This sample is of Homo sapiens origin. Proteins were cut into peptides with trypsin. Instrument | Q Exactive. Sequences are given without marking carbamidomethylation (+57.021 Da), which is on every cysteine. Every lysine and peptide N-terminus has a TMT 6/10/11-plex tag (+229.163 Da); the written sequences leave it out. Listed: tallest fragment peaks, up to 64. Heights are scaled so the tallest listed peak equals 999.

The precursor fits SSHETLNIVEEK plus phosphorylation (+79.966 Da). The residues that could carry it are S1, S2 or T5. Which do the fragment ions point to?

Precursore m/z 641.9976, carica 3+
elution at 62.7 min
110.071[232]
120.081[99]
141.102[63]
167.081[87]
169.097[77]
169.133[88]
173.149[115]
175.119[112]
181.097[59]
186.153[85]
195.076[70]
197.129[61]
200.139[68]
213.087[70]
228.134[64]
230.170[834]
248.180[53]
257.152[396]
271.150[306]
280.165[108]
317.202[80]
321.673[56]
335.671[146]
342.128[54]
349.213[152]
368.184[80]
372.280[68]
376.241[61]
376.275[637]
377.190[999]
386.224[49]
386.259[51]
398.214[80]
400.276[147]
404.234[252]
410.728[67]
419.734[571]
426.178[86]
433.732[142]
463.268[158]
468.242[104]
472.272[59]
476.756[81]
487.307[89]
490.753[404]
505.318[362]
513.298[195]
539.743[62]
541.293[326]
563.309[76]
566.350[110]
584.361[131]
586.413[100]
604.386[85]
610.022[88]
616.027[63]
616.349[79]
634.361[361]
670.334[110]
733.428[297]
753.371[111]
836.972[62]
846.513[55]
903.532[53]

It is T5, and not S2, that fits b3++ at 271.150, b2+ at 404.234 and b3+ at 541.293. The evidence from b3++ at 271.150, b2+ at 404.234 and b3+ at 541.293 fits T5 and not S1. The site turns out to be T5: SSHET(+79.97)LNIVEEK.

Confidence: 99%
Peak assignments: 110.071 is immonium H, 200.139 is int. LN-CO, 228.134 is int. LN, 230.170 is cleaved tag, 271.150 is b3++, 317.202 is b1+, 335.671 is b4++, 376.241 is a2+, 376.275 is y1+, 377.190 is b5-H3PO4++, 386.224 is b2-H2O+, 404.234 is b2+, 426.178 is b5++, 433.732 is b6-H3PO4++, 472.272 is y6-NH3++, 487.307 is y2-H2O+, 490.753 is b7-H3PO4++, 505.318 is y2+, 513.298 is a3+, 539.743 is b7++, 541.293 is b3+, 616.349 is y3-H2O+, 634.361 is y3+, 670.334 is b4+, 733.428 is y4+, 753.371 is b5-H3PO4+, 846.513 is y5+